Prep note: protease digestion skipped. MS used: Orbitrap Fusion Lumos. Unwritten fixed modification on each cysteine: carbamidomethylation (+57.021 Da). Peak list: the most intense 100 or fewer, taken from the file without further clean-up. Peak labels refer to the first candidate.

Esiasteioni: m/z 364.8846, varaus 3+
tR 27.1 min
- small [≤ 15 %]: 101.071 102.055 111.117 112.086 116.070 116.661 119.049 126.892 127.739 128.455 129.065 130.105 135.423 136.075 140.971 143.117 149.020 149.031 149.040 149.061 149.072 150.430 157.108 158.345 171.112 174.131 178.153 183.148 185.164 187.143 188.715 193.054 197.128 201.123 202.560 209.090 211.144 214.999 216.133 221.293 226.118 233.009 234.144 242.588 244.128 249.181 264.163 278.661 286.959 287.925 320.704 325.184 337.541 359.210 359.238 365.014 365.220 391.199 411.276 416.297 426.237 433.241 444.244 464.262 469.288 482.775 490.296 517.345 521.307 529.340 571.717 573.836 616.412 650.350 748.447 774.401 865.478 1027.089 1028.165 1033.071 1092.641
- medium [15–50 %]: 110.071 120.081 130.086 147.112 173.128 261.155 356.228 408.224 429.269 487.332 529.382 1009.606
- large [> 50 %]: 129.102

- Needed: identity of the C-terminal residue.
  K = lysine.

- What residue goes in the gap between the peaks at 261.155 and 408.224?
  Taking the difference yields 147.069, in agreement with phenylalanine (F), residue mass 147.068.

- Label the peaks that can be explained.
  147.112 = y1 | 261.155 = y2 | 408.224 = y3 | 521.307 = y4 | 650.350 = y5 | 865.478 = y7 | 433.241 = y7^2 | 482.775 = y8^2 | 129.102 = y1-H2O | 130.086 = y1-NH3 | 244.128 = y2-NH3 | 391.199 = y3-NH3 | 211.144 = b2-NH3 | 359.210 = precursor-NH3^3 | 1092.641 = precursor | 444.244 = int VSKE | 102.055 = imm E | 120.081 = imm F | 130.105 = y1-H2O M+1

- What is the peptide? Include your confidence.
  KVSKEIFNK (0.99)

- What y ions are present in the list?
  y1, y2, y3, y4, y5, y7 and y8.